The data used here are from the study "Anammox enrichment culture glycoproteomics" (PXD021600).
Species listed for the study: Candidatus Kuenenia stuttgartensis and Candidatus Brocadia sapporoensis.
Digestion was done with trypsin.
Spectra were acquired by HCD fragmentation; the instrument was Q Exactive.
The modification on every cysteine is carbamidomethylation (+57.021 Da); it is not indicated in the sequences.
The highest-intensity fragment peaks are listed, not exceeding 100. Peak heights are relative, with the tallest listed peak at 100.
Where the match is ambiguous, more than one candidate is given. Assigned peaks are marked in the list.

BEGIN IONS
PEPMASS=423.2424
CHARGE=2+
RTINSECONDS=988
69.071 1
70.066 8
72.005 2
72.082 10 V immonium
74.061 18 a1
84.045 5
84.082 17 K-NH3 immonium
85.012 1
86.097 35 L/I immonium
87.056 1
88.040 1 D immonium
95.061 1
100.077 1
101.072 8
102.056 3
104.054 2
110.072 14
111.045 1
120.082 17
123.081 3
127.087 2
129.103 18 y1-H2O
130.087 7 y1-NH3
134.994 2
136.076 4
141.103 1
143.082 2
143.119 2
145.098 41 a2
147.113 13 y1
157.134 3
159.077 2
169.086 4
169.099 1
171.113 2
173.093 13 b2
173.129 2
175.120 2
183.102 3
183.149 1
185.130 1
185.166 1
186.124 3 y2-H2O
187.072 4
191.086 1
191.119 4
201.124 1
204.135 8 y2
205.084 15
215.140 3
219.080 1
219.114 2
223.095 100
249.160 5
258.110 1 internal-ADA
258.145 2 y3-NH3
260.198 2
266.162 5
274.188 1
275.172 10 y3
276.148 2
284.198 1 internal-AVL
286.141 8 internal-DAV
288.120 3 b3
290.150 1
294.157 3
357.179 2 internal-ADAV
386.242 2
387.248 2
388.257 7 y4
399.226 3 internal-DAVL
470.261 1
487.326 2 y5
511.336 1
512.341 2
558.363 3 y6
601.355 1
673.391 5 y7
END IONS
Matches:
  TADAVLAGK - 99%
PTMs: none
Chemical formula: C36H64N10O13
Theoretical neutral mass: 844.4654 Da
Intensity explained: 47%
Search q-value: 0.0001
Species: Kuenenia stuttgartiensis
Observed mass: 844.470 Da